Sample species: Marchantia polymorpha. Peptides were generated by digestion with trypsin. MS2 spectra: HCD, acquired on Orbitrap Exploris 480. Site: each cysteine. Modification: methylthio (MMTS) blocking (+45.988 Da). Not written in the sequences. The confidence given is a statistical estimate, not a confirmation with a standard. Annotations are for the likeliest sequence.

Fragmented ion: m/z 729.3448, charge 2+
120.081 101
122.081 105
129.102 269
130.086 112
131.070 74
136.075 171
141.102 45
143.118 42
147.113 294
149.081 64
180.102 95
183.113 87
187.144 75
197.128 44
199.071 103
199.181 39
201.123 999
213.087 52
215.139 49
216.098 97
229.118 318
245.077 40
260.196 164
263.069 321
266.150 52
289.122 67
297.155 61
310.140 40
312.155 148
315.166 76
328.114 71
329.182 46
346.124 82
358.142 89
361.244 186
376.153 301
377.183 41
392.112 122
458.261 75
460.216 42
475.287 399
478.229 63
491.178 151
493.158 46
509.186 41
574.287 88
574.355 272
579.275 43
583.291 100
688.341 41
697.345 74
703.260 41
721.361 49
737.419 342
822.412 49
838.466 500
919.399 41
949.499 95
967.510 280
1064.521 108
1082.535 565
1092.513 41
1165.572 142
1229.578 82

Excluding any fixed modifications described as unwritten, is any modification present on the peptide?
Yes, list oxidation on M3.

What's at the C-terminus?
K = lysine.

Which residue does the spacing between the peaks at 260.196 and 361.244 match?
That is a gap of 101.048, so it matches threonine (T) (residue mass 101.048).

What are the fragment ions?
  129.102 y1-H2O
  130.086 y1-NH3
  136.075 imm Y
  147.113 y1
  187.144 int TL-CO
  197.128 int TL-H2O
  201.123 a2
  215.139 int TL
  216.098 int NT
  229.118 b2
  245.077 int DE
  260.196 y2
  263.069 int M(+15.99)D
  297.155 int VNT-H2O
  312.155 b3-CH4SO
  315.166 int VNT
  328.114 int DET-H2O
  329.182 int NTL
  346.124 int DET
  358.142 b3-H2O
  361.244 y3
  376.153 b3
  377.183 int YVN
  392.112 int M(+15.99)DE
  458.261 y4-NH3
  475.287 y4
  478.229 int TYVN
  491.178 b4
  493.158 int M(+15.99)DET
  509.186 int DETY
  574.355 y5
  697.345 precursor-CH4SO++
  703.260 b6-H2O
  737.419 y6
  838.466 y7
  919.399 b8-CH4SO
  949.499 y8-H2O
  967.510 y8
  1064.521 y9-H2O
  1082.535 y9
  1165.572 y10-CH4SO
  1229.578 y10

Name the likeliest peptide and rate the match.
DLM(+15.99)DETYVNTLK
Estimated confidence: 99%

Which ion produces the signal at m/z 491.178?
Ion b4 is the peak at m/z 491.178: the first 4 residues (DLMD), charge 1+.

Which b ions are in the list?
b2, b3 and b4.